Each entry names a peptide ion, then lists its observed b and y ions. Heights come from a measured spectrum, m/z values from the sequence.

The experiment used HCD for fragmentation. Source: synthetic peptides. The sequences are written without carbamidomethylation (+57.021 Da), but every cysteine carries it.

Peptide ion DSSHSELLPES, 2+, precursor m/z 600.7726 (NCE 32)
```text
	106.050 [4] (y1+)
	235.092 [7] (y2+)
	332.145 [100] (y3+)
	378.662 [1] (b7++)
	427.157 [8] (b4+)
	435.204 [1] (b8++)
	445.229 [3] (y4+)
	483.730 [1] (b9++)
	514.189 [9] (b5+)
	643.232 [34] (b6+)
	756.316 [82] (b7+)
	869.400 [56] (b8+)
	1095.495 [1] (b10+)
```

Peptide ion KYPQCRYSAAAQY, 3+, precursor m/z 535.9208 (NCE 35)
```text
	182.081 [100] (y1+)
	195.113 [1] (b3++)
	292.166 [20] (b2+)
	310.140 [4] (y2+)
	542.256 [9] (b8++)
	577.774 [30] (b9++)
	613.293 [71] (b10++)
	648.811 [40] (b11++)
	712.841 [10] (b12++)
	1154.541 [1] (b9+)
	1225.578 [1] (b10+)
	1296.615 [5] (b11+)
```

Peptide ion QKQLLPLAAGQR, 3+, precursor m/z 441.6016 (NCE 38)
```text
	175.119 [25] (y1+)
	249.655 [1] (b4++)
	257.161 [6] (b2+)
	303.178 [3] (y2+)
	354.724 [1] (b6++)
	356.709 [4] (y7++)
	360.199 [23] (y3+)
	385.219 [10] (b3+)
	431.236 [41] (y4+)
	498.303 [10] (b4+)
	502.273 [100] (y5+)
	611.388 [3] (b5+)
	615.357 [42] (y6+)
	712.410 [58] (y7+)
```

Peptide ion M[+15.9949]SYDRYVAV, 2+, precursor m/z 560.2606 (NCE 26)
```text
	118.086 [31] (y1+)
	189.123 [81] (y2+)
	235.075 [21] (b2+)
	288.192 [3] (y3+)
	335.137 [2] (b5++)
	398.138 [7] (b3+)
	416.668 [40] (b6++)
	466.203 [43] (b7++)
	501.721 [36] (b8++)
	513.165 [2] (b4+)
	607.356 [5] (y5+)
	669.266 [6] (b5+)
	722.383 [23] (y6+)
	832.329 [39] (b6+)
	885.446 [39] (y7+)
	931.398 [100] (b7+)
	972.479 [21] (y8+)
	1002.435 [46] (b8+)
```

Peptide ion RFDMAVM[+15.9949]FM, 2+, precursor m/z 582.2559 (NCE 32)
```text
	150.058 [17] (y1+)
	297.127 [41] (y2+)
	311.144 [5] (b5++)
	360.679 [5] (b6++)
	419.204 [12] (b3+)
	434.196 [7] (b7++)
	444.162 [8] (y3+)
	550.244 [25] (b4+)
	621.281 [48] (b5+)
	720.350 [100] (b6+)
	867.385 [61] (b7+)
	1014.454 [8] (b8+)
```

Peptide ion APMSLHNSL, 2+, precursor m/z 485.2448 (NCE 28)
```text
	110.071 [2] (imm H)
	132.102 [4] (y1+)
	169.097 [19] (b2+)
	219.134 [6] (y2+)
	300.138 [2] (b3+)
	319.160 [1] (b6++)
	333.177 [3] (y3+)
	376.181 [4] (b7++)
	387.170 [2] (b4+)
	401.200 [2] (y7++)
	419.697 [6] (b8++)
	449.726 [100] (y8++)
	470.236 [12] (y4+)
	500.254 [1] (b5+)
	583.320 [3] (y5+)
	637.313 [3] (b6+)
	670.352 [25] (y6+)
	751.356 [2] (b7+)
	801.392 [39] (y7+)
	838.388 [2] (b8+)
	898.445 [8] (y8+)
```

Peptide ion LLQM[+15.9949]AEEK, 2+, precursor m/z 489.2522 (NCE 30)
```text
	147.113 [37] (y1+)
	227.175 [34] (b2+)
	276.155 [16] (y2+)
	376.168 [23] (y6++)
	432.710 [15] (y7++)
	476.235 [15] (y4+)
	623.271 [36] (y5+)
	751.329 [100] (y6+)
	864.413 [40] (y7+)
```

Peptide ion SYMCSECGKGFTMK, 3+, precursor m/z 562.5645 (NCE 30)
```text
	147.113 [22] (y1+)
	251.103 [40] (b2+)
	278.153 [9] (y2+)
	379.201 [8] (y3+)
	464.723 [7] (y8++)
	526.269 [2] (y4+)
	529.244 [5] (y9++)
	572.760 [28] (y10++)
	583.291 [14] (y5+)
	652.775 [81] (y11++)
	711.386 [3] (y6+)
	718.295 [100] (y12++)
	768.407 [10] (y7+)
	799.827 [4] (y13++)
	928.438 [12] (y8+)
	1057.480 [7] (y9+)
	1144.513 [22] (y10+)
	1304.543 [3] (y11+)
```

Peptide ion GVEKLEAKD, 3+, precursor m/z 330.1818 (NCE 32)
```text
	134.045 [47] (y1+)
	157.097 [35] (b2+)
	262.140 [100] (y2+)
	333.177 [92] (y3+)
	352.203 [20] (y6++)
	462.219 [43] (y4+)
	575.304 [70] (y5+)
	703.398 [11] (y6+)
```

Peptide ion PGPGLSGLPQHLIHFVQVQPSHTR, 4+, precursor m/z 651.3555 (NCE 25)
```text
	155.081 [9] (b2+)
	175.119 [8] (y1+)
	299.159 [12] (y5++)
	413.226 [3] (y3+)
	422.240 [8] (b5+)
	476.752 [6] (y8++)
	509.272 [5] (b6+)
	517.953 [8] (b15+++)
	521.277 [4] (b11++)
	526.286 [3] (y9++)
	550.975 [8] (b16+++)
	577.819 [5] (b12++)
	593.662 [35] (b17+++)
	597.310 [100] (y5+)
	599.820 [6] (y10++)
	626.684 [17] (b18+++)
	634.362 [3] (b13++)
	642.015 [12] (y16+++)
	668.349 [6] (y11++)
	669.371 [31] (b19+++)
	679.377 [8] (b8+)
	702.891 [9] (b14++)
	724.891 [4] (y12++)
	725.369 [19] (y6+)
	727.727 [11] (y19+++)
	765.422 [7] (y20+++)
	776.418 [14] (b22+++)
	776.425 [14] (b15++)
	776.430 [14] (b9+)
	781.434 [7] (y13++)
	816.780 [9] (y22+++)
	824.437 [7] (y7+)
	825.959 [13] (b16++)
	835.787 [15] (y23+++)
	849.963 [4] (y14++)
	889.989 [20] (b17++)
	939.523 [17] (b18++)
	952.496 [8] (y8+)
	962.519 [5] (y16++)
	1003.552 [6] (b19++)
```

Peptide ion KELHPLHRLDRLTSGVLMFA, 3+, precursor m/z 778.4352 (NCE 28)
```text
	237.123 [59] (y2+)
	368.164 [5] (y3+)
	371.229 [5] (b3+)
	508.288 [14] (b4+)
	724.370 [3] (y7+)
	855.484 [6] (b7+)
	877.495 [3] (b15++)
	913.509 [47] (y16++)
	927.029 [35] (b16++)
	982.038 [10] (y17++)
	983.571 [88] (b17++)
	1011.585 [4] (b8+)
	1038.580 [14] (y18++)
	1049.091 [100] (b18++)
	1094.603 [5] (y10+)
	1103.102 [11] (y19++)
	1122.625 [5] (b19++)
```

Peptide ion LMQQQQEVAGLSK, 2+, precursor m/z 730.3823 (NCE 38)
```text
	147.113 [30] (y1+)
	234.145 [96] (y2+)
	245.132 [25] (b2+)
	347.229 [19] (y3+)
	373.190 [20] (b3+)
	404.250 [78] (y4+)
	475.287 [100] (y5+)
	501.249 [6] (b4+)
	574.356 [45] (y6+)
	629.308 [4] (b5+)
	703.398 [33] (y7+)
	831.457 [24] (y8+)
	959.516 [21] (y9+)
	1087.574 [12] (y10+)
	1215.633 [5] (y11+)
	1346.673 [2] (y12+)
```

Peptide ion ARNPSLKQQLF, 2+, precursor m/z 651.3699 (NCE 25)
```text
	166.086 [16] (y1+)
	228.146 [9] (b2+)
	279.170 [7] (y2+)
	342.188 [22] (b3+)
	407.229 [9] (y3+)
	448.259 [12] (b8++)
	512.288 [41] (b9++)
	526.273 [9] (b5+)
	568.830 [100] (b10++)
	639.357 [49] (b6+)
	663.382 [12] (y5+)
	767.452 [37] (b7+)
	895.511 [26] (b8+)
	960.551 [11] (y8+)
	1074.594 [7] (y9+)
```

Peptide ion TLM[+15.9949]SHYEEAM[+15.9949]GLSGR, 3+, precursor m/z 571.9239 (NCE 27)
```text
	175.119 [10] (y1+)
	215.139 [27] (b2+)
	232.140 [7] (y2+)
	318.660 [9] (y6++)
	319.172 [32] (y3+)
	354.179 [7] (y7++)
	432.257 [8] (y4+)
	439.689 [7] (b7++)
	489.278 [100] (y5+)
	539.729 [8] (b9++)
	613.247 [6] (b10++)
	636.313 [33] (y6+)
	707.350 [10] (y7+)
	741.816 [8] (b13++)
	750.316 [98] (y13++)
	1007.414 [17] (b8+)
	1078.451 [19] (b9+)
```